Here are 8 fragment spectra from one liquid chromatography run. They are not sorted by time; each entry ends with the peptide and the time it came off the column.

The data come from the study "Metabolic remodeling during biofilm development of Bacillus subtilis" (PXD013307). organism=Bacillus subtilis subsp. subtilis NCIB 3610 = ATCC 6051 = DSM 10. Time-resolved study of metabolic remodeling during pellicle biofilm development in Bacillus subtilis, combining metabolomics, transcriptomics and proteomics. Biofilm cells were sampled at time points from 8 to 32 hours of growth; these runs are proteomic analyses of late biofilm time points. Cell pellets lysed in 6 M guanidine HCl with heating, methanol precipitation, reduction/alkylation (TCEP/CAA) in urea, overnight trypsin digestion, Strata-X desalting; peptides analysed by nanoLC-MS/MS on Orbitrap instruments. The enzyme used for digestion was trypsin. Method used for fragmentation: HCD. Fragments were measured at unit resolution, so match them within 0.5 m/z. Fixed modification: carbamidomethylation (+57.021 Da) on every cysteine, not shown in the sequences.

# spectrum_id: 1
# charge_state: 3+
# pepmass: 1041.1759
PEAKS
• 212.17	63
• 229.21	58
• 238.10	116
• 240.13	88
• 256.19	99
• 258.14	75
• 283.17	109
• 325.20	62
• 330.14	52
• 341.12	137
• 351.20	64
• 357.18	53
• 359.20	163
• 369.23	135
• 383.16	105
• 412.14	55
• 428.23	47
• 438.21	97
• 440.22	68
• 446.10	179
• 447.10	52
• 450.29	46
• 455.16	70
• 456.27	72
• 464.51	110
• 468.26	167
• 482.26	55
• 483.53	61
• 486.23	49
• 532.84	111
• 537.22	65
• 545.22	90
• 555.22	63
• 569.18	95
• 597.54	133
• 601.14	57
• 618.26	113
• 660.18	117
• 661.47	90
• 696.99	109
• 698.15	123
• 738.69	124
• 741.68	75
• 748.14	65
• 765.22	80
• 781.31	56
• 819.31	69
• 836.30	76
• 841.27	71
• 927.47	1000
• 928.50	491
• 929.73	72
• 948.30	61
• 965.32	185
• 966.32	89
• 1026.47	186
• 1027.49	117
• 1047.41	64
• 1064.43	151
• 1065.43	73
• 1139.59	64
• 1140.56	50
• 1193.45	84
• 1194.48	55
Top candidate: NPENYFAEVEQATFSPGTLVPGIDVSPDK, high
Assigned peaks:
212.17 → b_2
341.12 → b_3
359.20 → y_3
383.16 → b_6^2
428.23 → y_4-18
438.21 → b_4-17
446.10 → y_4
447.10 → y_4 13C
455.16 → b_4
464.51 → y_9^2
532.84 → b_9^2
545.22 → y_5
601.14 → b_5-17
618.26 → b_5
660.18 → y_6
661.47 → b_11^2
696.99 → b_12^2
698.15 → y_14^2
765.22 → b_6
819.31 → b_7-17
836.30 → b_7
927.47 → y_9
928.50 → y_9 13C
948.30 → b_8-17
965.32 → b_8 or y_19^2
1026.47 → y_10
1027.49 → y_10 13C
1047.41 → b_9-17
1064.43 → b_9
1065.43 → b_9 13C
1139.59 → y_11
1140.56 → y_11 13C
1193.45 → b_10
1194.48 → b_10 13C
Retention time: 63.9 min

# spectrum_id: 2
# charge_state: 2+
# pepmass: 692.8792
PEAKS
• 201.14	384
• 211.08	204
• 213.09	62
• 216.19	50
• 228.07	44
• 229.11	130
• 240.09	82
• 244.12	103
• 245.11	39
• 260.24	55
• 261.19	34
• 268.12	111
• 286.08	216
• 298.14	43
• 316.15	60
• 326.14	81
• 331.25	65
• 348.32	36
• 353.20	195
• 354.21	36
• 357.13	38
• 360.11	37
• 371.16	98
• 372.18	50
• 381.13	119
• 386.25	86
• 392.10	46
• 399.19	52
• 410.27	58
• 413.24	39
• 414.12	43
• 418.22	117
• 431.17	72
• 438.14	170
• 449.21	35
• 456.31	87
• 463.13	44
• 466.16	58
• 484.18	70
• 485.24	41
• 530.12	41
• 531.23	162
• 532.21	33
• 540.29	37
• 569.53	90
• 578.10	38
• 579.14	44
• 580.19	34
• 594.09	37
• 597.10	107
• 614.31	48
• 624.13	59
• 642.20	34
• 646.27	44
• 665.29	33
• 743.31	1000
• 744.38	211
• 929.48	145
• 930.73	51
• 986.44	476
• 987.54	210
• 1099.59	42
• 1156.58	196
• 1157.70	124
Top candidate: EVGLGWPDLSALK, high
Assigned peaks:
201.14 → a_2
211.08 → b_2-18
229.11 → b_2
260.24 → y_2
268.12 → b_3-18
286.08 → b_3
331.25 → y_3
371.16 → a_4
381.13 → b_4-18
399.19 → b_4
418.22 → y_4
438.14 → b_5-18
456.31 → b_5 or y_8-18^2
531.23 → y_5
532.21 → y_5 13C
614.31 → a_6
642.20 → b_6
646.27 → y_6
743.31 → y_7
744.38 → y_7 13C
929.48 → y_8
986.44 → y_9
987.54 → y_9 13C
1099.59 → y_10
1156.58 → y_11
1157.70 → y_11 13C
Retention time: 55.1 min

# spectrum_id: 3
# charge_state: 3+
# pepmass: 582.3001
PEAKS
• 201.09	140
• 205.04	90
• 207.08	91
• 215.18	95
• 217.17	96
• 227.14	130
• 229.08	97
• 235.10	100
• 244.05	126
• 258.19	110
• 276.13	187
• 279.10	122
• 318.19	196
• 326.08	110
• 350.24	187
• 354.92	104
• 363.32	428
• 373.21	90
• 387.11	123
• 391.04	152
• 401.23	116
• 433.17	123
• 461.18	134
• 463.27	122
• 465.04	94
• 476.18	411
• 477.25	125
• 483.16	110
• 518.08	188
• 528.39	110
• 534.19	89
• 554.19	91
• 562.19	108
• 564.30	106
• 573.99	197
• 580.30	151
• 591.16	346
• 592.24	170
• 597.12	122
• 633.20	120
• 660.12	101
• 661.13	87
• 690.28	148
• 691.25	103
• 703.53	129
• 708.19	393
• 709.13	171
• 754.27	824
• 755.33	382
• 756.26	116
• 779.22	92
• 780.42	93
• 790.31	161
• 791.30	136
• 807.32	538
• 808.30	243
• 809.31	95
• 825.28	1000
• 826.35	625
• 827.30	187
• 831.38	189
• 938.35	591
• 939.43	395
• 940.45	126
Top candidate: FGLFDQVLAYDLSEK, high
Assigned peaks:
205.04 → b_2
276.13 → y_2
318.19 → b_3
363.32 → y_3
465.04 → b_4
476.18 → y_4
477.25 → y_4 13C
562.19 → b_5-18
580.30 → b_5
591.16 → y_5
592.24 → y_5 13C
690.28 → b_6-18
708.19 → b_6
709.13 → b_6 13C
754.27 → y_6
755.33 → y_6 13C
807.32 → b_7
808.30 → b_7 13C
825.28 → y_7
826.35 → y_7 13C
938.35 → y_8
939.43 → y_8 13C
Retention time: 62.0 min

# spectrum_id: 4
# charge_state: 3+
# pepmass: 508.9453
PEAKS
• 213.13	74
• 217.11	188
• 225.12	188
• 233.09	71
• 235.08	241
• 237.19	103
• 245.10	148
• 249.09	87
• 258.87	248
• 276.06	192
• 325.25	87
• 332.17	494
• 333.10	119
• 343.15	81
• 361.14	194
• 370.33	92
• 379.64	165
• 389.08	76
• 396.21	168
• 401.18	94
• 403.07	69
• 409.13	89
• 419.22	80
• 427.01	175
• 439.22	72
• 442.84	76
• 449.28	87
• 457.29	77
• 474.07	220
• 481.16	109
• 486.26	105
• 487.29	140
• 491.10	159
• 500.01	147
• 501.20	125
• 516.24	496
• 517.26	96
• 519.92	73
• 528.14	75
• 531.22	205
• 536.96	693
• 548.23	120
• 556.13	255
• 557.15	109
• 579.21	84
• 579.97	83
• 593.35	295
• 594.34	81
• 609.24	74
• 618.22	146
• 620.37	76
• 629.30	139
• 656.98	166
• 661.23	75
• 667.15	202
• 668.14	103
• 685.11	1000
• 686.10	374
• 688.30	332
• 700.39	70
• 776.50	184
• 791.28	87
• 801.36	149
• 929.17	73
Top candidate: VIVHVIDMSGLEGR, high
Assigned peaks:
213.13 → b_2
225.12 → b_4^2
343.15 → y_3-18
361.14 → y_3
449.28 → b_4
457.29 → y_4-17
474.07 → y_4
531.22 → y_5
548.23 → b_5
618.22 → y_6
656.98 → y_12^2
661.23 → b_6
776.50 → b_7
Retention time: 42.3 min

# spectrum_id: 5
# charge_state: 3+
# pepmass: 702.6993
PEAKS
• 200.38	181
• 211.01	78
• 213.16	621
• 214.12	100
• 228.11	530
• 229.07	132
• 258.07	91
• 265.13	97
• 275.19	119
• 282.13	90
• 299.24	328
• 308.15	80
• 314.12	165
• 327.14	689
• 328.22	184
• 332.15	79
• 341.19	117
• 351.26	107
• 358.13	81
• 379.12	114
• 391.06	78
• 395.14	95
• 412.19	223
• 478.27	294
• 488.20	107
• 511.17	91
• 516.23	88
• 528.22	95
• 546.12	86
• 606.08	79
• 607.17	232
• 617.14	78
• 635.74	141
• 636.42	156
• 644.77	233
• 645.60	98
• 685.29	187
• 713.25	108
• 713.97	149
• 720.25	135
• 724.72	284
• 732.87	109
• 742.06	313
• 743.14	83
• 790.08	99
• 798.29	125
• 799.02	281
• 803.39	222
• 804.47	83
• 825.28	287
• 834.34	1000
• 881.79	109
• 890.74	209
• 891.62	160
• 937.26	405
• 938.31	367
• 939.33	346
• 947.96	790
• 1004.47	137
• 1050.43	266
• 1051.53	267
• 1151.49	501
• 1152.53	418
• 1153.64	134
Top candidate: VLNIAIGHHTLGCIESSER, high
Assigned peaks:
213.16 → b_2
299.24 → a_3
327.14 → b_3
391.06 → y_3
478.27 → y_4 or b_9^2
511.17 → b_5
607.17 → y_5
644.77 → y_11^2 or b_18^3
713.25 → y_12^2
720.25 → y_6
742.06 → y_13^2
798.29 → y_14^2
834.34 → y_15^2
890.74 → y_16^2
937.26 → y_8
947.96 → y_17^2
1004.47 → y_18^2
1050.43 → y_9
1151.49 → y_10
1152.53 → y_10 13C
Retention time: 37.4 min

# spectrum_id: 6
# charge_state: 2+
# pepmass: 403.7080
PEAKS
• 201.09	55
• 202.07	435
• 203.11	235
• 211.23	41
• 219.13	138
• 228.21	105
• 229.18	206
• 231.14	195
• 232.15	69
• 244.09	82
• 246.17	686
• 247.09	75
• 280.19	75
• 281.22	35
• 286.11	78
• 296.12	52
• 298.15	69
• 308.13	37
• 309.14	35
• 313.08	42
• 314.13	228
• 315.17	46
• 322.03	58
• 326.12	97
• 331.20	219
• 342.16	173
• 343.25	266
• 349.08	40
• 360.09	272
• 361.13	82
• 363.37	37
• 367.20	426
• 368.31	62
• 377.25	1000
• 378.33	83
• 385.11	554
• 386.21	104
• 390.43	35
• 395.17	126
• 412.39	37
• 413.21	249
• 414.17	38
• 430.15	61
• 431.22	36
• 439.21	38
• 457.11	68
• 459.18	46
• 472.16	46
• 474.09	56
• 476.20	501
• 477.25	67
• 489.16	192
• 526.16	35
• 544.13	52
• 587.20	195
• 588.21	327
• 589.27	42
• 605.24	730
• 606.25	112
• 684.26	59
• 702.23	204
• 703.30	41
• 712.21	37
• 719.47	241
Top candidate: SNEVMVK, high
Assigned peaks:
202.07 → b_2
228.21 → y_2-18
229.18 → y_2-17
246.17 → y_2
313.08 → b_3-18
314.13 → b_3-17
331.20 → b_3
360.09 → y_3-17 or y_6^2
377.25 → y_3
378.33 → y_3 13C
413.21 → b_4-17
414.17 → b_4-17 13C
430.15 → b_4
476.20 → y_4
477.25 → y_4 13C
544.13 → b_5-17
605.24 → y_5
606.25 → y_5 13C
719.47 → y_6
Retention time: 19.9 min

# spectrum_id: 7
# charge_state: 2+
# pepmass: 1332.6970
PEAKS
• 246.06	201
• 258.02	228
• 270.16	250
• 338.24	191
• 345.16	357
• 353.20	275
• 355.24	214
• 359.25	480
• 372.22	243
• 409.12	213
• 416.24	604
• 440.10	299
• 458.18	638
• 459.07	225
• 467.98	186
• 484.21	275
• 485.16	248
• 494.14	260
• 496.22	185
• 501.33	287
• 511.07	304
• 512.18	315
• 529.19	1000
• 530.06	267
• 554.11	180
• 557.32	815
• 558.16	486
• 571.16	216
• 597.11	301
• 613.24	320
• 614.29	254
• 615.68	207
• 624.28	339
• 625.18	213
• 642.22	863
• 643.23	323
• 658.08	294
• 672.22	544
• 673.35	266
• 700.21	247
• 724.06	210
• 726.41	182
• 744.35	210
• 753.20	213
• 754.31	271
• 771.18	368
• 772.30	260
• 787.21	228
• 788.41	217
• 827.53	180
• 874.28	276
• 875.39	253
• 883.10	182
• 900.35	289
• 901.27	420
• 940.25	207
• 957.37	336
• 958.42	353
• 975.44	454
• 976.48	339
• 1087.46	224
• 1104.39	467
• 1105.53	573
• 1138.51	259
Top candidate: ASEQLLEEGFIVLPYTSDDVVLAR, high
Assigned peaks:
246.06 → y_2
359.25 → y_3
416.24 → b_4
458.18 → y_4
459.07 → y_4 13C
512.18 → b_5-17
529.19 → b_5
530.06 → b_5 13C
557.32 → y_5
624.28 → b_6-18
642.22 → b_6
643.23 → b_6 13C
672.22 → y_6
673.35 → y_6 13C
754.31 → b_7-17
771.18 → b_7
787.21 → y_7
874.28 → y_8
883.10 → y_16^2
900.35 → b_8
940.25 → b_9-17
957.37 → b_9
975.44 → y_9
976.48 → y_9 13C
1087.46 → b_10-17
1104.39 → b_10
1138.51 → y_10
Retention time: 63.6 min

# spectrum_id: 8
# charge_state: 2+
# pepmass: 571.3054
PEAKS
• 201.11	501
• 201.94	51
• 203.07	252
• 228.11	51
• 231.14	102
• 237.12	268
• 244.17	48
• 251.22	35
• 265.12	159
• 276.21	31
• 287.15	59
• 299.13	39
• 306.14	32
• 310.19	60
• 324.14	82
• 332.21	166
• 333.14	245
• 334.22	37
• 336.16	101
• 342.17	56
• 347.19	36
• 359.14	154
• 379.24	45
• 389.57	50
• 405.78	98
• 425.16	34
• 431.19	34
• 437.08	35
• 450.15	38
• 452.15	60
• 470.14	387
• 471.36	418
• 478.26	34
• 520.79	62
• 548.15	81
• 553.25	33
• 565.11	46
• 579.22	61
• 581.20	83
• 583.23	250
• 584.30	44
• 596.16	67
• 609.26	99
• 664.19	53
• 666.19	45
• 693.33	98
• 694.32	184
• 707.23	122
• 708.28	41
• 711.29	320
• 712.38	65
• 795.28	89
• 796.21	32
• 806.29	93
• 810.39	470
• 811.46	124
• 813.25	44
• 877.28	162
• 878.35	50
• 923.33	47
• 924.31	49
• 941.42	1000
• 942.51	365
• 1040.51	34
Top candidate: TVMVQLHGEK, high
Assigned peaks:
201.11 → b_2
276.21 → y_2
332.21 → b_3
333.14 → y_3
405.78 → y_7^2
431.19 → b_4
452.15 → y_4-18
470.14 → y_4
471.36 → y_8^2
520.79 → y_9^2
583.23 → y_5
584.30 → y_5 13C
693.33 → y_6-18
694.32 → y_6-17
711.29 → y_6
712.38 → y_6 13C
810.39 → y_7
811.46 → y_7 13C
923.33 → y_8-18
924.31 → y_8-17
941.42 → y_8
942.51 → y_8 13C
1040.51 → y_9
Retention time: 24.8 min